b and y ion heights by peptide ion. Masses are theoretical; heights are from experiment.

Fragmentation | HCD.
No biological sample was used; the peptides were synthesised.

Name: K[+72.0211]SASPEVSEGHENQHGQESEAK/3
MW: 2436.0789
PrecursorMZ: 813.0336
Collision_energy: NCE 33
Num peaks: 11
147.113 221 y1
218.150 187 y2
288.155 418 b2
359.193 484 b3
446.225 233 b4
833.856 269 y15++
885.406 218 y8
996.438 999 y18++
1039.954 466 y19++
1075.473 259 y20++
1118.989 292 y21++

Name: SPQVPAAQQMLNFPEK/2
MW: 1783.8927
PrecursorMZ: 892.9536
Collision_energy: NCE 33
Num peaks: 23
147.113 48 y1
185.092 80 b2
276.155 22 y2
313.151 468 b3
373.208 205 y3
412.219 304 b4
509.272 10 b5
520.277 91 y4
580.309 6 b6
634.320 107 y5
651.346 10 b7
687.348 87 y12++
736.882 22 y13++
747.404 80 y6
878.444 81 y7
907.463 16 b9
1006.503 71 y8
1134.561 43 y9
1205.598 91 y10
1276.635 65 y11
1373.688 999 y12
1472.757 58 y13
1600.815 14 y14

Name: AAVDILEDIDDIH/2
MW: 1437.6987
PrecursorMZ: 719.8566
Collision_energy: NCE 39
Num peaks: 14
143.081 430 b2
156.077 999 y1
242.150 170 b3
269.161 340 y2
357.177 430 b4
384.188 120 y3
470.261 60 b5
499.215 140 y4
612.299 90 y5
727.326 90 y6
856.368 80 y7
969.452 90 y8
1082.536 20 y9
1197.563 30 y10

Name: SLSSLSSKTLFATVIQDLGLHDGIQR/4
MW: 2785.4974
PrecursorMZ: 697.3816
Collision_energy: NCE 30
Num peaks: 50
175.119 80 y1
201.123 549 b2
288.155 120 b3
303.178 60 y2
363.188 100 y6++
375.187 50 b4
416.262 20 y3
419.730 30 y7++
448.241 90 y8++
455.581 60 y12+++
473.283 210 y4
488.271 50 b5
502.785 20 b10++
504.783 260 y9++
522.286 20 y14+++
562.296 240 y10++
575.304 40 b6
576.319 30 b11++
588.310 170 y5
611.838 40 b12++
626.326 390 y11++
662.361 50 b13++
682.868 999 y12++
709.064 30 y19+++
725.369 250 y6
732.402 330 y13++
738.074 30 y20+++
767.085 150 y21+++
782.926 360 y14++
790.430 40 b8
804.780 70 y22+++
818.444 290 y15++
833.790 130 y23+++
838.453 90 y7
862.801 529 y24+++
891.478 110 b9
891.979 200 y16++
895.474 270 y8
900.496 20 y25+++
948.521 50 y17++
999.044 80 y18++
1004.562 130 b10
1008.559 100 y9
1106.608 40 y20++
1123.585 180 y10
1151.631 50 b11
1222.668 50 b12
1251.644 100 y11
1306.700 30 b25++
1364.728 50 y12

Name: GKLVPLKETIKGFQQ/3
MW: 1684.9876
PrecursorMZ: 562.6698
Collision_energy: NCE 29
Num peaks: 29
147.076 410 y1
186.124 519 b2
248.168 20 b5++
275.135 60 y2
299.208 230 b3
398.276 470 b4
433.279 40 b8++
479.225 20 y4
483.803 20 b9++
495.329 40 b5
539.798 120 y9++
596.340 30 y10++
604.392 10 b11++
607.320 130 y5
608.413 100 b6
632.903 20 b12++
644.867 999 y11++
694.401 320 y12++
706.437 50 b13++
720.404 90 y6
736.508 30 b7
750.943 350 y13++
770.466 160 b14++
821.452 140 y7
950.494 170 y8
966.598 20 b9
1078.589 70 y9
1191.673 20 y10
1288.726 50 y11

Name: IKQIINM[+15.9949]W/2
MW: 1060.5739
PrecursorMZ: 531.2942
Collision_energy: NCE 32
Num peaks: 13
205.097 809 y1
242.186 669 b2
352.133 939 y2
355.732 130 b6++
370.245 999 b3
429.249 70 b7++
466.175 749 y3
483.329 839 b4
579.260 180 y4
596.413 350 b5
710.456 230 b6
857.491 300 b7
948.497 330 y7